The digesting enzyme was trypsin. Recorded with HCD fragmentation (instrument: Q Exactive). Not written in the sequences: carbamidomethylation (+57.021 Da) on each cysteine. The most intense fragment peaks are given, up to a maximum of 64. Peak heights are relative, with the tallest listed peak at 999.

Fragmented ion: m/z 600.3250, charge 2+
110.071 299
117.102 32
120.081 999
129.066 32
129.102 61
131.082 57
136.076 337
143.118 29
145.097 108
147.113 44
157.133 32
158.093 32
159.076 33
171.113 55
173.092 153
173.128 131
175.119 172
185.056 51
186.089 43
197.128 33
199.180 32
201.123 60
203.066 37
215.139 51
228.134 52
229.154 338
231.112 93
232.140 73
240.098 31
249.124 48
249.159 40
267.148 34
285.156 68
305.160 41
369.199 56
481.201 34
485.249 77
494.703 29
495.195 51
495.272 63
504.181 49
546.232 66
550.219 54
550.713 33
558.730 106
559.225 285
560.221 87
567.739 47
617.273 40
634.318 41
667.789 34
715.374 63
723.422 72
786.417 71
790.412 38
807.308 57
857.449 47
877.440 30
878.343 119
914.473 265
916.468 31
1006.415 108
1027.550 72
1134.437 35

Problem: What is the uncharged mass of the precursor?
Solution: Result 1198.635 Da; calc: (m/z − 1.00728) × 2.

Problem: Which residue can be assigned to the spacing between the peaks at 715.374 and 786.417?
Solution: The difference is 71.043, which corresponds to alanine (A), residue mass 71.037.

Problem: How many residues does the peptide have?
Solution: A total of 11 residues.

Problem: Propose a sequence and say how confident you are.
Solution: TAIGAAYYTLR
ID confidence: near certain, 99%

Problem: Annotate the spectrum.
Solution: 136.076 Y immonium, 145.097 a2, 158.093 y1-17, 173.092 b2, 175.119 y1, 715.374 y5, 786.417 y6, 857.449 y7, 914.473 y8, 1027.550 y9

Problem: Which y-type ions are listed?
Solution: y1, y5, y6, y7, y8 and y9.

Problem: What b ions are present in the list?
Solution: b2.

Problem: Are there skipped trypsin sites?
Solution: None.